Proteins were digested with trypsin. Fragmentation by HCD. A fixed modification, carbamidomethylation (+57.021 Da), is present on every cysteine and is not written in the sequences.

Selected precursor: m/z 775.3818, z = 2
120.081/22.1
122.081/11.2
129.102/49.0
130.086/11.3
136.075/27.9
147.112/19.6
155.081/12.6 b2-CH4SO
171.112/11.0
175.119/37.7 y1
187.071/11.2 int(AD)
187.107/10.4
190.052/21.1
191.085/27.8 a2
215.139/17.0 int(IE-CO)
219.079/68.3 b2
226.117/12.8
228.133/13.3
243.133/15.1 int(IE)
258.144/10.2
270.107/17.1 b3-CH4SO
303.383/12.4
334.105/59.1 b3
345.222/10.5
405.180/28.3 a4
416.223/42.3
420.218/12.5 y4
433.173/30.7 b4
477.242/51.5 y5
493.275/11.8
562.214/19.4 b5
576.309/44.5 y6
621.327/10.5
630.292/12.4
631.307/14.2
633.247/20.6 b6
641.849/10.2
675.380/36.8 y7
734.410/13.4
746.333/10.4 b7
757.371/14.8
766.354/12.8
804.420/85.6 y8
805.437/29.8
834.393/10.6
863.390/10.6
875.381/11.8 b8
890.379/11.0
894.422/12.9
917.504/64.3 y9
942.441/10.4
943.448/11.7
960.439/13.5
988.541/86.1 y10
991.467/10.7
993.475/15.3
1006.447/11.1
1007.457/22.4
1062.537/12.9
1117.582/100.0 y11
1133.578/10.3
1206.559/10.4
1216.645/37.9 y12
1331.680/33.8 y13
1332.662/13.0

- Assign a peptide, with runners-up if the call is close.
  M[Oxidation]ADVEAIEVVGGSTR
Probability: 0.99

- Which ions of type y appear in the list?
  y1, y4, y5, y6, y7, y8, y9, y10, y11, y12 and y13.

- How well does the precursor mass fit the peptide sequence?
  The calculated m/z comes out at 775.3800, for an error of +2.4 ppm.

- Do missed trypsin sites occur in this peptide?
  Zero.

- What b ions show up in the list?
  b2, b3, b4, b5, b6, b7 and b8.